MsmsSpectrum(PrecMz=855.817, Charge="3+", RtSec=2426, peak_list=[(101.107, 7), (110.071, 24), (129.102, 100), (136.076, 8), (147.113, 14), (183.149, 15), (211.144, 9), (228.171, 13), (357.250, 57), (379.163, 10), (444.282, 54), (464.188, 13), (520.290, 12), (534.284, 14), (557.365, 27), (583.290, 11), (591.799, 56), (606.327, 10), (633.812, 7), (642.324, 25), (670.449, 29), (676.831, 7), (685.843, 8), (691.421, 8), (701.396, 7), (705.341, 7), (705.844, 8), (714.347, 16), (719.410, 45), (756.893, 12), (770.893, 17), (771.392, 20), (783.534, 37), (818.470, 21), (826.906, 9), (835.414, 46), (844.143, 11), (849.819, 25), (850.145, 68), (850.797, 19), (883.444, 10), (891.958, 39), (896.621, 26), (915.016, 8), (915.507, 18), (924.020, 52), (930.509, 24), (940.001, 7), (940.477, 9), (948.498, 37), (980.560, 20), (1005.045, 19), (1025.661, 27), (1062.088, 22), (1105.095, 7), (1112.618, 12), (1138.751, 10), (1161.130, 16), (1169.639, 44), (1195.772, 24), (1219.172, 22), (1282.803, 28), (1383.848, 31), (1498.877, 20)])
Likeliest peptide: KVNTYLPNHDTSGLEILILSPLK [0.99]
Modified residues: none
Chemical formula: C117H193N29O35
Calculated monoisotopic mass: 2564.4214 Da
Explained intensity: 94%
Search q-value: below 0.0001
Species: Cellulophaga lytica
Measured neutral mass: 2564.429 Da
Fragment ions:
147.113: y1
357.250: y3
444.282: y4
557.365: y5
670.449: y6
783.534: y7
896.621: y8
1025.661: y9
1138.751: y10
1195.772: y11
1282.803: y12
1383.848: y13
1498.877: y14
818.470: y15^2
924.020: y17^2
980.560: y18^2
1062.088: y19^2
1112.618: y20^2
1169.639: y21^2
1219.172: y22^2
228.171: b2
606.327: b5
719.410: b6
930.509: b8
534.284: b9^2
591.799: b10^2
642.324: b11^2
685.843: b12^2
714.347: b13^2
770.893: b14^2
835.414: b15^2
891.958: b16^2
948.498: b17^2
1005.045: b18^2
1105.095: b20^2
129.102: y1-18
915.016: y17-18^2
915.507: y17-17^2
1161.130: y21-17^2
211.144: b2-17
701.396: b6-18
583.290: b10-17^2
633.812: b11-17^2
676.831: b12-18^2
705.341: b13-18^2
705.844: b13-17^2
826.906: b15-17^2
883.444: b16-17^2
101.107: a1
849.819: precursor-18^3
850.145: precursor-17^3
379.163: int NTY
464.188: int PNHD
110.071: Imm-H
136.076: Imm-Y
771.392: b14^2 13C

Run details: The study's record names Cellulophaga lytica and Pseudosulfitobacter pseudonitzschiae. Conditions of this sample: material: cells from agar colonies; medium: RMAR agar (1.2% agar). Proteins were subjected to digestion with trypsin. Acquisition: HCD on Orbitrap Exploris 480.